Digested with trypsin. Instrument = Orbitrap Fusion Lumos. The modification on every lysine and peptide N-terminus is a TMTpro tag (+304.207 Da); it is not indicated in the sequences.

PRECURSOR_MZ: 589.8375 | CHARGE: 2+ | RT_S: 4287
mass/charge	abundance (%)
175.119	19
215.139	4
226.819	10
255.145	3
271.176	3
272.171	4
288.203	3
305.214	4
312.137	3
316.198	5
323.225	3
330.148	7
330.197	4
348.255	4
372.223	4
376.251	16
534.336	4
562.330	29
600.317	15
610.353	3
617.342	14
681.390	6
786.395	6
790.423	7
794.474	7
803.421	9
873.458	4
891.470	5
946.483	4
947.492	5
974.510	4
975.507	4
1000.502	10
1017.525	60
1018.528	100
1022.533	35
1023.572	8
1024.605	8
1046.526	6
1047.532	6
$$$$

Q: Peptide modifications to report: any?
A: Nope.

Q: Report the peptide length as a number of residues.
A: A total of 7 residues.

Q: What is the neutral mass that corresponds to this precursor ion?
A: 1177.660 Da, obtained as 2 × (m/z − 1.00728).

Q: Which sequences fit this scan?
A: AWPMTLR
Assignment confidence: very high, 99%

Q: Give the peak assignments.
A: b(2) at 562.330 | y(1) at 175.119 | b(1) at 376.251 | y(5)-NH3 at 600.317 | y(5) at 617.342 | y(6) at 803.421 | b(4) at 790.423 | internal PMT at 330.148 | y(6)-NH3 at 786.395 | b(5) at 891.470 | a(1) at 348.255 | y(3)-NH3 at 372.223 | cleaved tag at 305.214 | b(5)-H2O at 873.458 | a(2) at 534.336 | internal PMT-H2O at 312.137 | y(2) at 288.203 | y(2)-NH3 at 271.176

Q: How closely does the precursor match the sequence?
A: The theoretical value, m/z 589.8374, yields a relative error of +0.2 ppm.